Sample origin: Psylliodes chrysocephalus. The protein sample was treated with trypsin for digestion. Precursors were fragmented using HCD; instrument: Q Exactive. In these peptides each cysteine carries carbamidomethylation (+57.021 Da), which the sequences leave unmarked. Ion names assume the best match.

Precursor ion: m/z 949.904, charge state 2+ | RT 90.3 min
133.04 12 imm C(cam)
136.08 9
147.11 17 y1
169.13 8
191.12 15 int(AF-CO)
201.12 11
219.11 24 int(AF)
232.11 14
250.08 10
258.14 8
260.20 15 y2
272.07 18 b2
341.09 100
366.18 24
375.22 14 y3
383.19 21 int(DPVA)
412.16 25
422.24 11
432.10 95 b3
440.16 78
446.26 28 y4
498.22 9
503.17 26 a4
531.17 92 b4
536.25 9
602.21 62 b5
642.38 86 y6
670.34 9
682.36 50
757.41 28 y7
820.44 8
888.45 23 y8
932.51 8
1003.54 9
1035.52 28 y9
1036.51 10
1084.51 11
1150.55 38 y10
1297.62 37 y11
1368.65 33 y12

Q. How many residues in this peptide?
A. The peptide is 16 residues long.

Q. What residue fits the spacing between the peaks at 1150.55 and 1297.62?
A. The gap comes to 147.07. The residue that fits is phenylalanine (F), residue mass 147.07.

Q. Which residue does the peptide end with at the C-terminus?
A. K = lysine.

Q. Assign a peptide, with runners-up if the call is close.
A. (-17.03)-QCCVAFDFMDPVADLK
How sure: 0.90

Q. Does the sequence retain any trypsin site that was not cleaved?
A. No missed cleavages.

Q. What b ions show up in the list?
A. b2, b3, b4 and b5.